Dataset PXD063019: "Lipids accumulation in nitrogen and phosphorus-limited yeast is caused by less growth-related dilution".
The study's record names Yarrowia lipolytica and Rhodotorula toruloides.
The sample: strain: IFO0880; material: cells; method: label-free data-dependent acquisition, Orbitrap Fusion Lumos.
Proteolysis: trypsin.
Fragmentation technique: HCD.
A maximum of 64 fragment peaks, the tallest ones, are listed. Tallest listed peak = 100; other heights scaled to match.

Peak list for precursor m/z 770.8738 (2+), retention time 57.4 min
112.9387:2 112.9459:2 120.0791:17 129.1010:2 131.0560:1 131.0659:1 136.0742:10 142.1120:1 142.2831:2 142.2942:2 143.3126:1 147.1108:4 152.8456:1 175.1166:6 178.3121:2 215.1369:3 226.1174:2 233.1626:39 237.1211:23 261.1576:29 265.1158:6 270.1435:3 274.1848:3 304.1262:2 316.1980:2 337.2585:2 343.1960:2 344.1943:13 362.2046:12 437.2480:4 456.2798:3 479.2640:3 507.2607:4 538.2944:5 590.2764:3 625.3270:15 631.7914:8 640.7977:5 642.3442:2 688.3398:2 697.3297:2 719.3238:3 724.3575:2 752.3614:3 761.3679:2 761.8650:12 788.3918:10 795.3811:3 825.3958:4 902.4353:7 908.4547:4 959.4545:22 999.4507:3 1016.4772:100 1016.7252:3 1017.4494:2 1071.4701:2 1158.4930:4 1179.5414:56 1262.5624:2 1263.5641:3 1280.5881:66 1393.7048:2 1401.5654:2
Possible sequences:
#1 FLTYGGNYSTYVR	confident, 99%
Error: -1.8 ppm; Bond coverage: 12 of 12; Precursor neutral mass: 1539.733 Da
Explained peaks: y1 = 175.1166 | y2 = 274.1848 | y3 = 437.2480 | y4 = 538.2944 | y5 = 625.3270 | y6 = 788.3918 | y7 = 902.4353 | y8 = 959.4545 | y9 = 1016.4772 | y10 = 1179.5414 | y10^2 = 590.2764 | y11 = 1280.5881 | y11^2 = 640.7977 | y12^2 = 697.3297 | b2 = 261.1576 | b3 = 362.2046 | y9-NH3 = 999.4507 | y11-H2O = 1262.5624 | y11-NH3 = 1263.5641 | y11-H2O^2 = 631.7914 | y12-H2O^2 = 688.3398 | b3-H2O = 344.1943 | b4-H2O = 507.2607 | a2 = 233.1626 | precursor-H2O^2 = 761.8650 | internal LT = 215.1369 | internal TY-CO = 237.1211 | internal TY = 265.1158 | imm. F = 120.0791 | imm. Y = 136.0742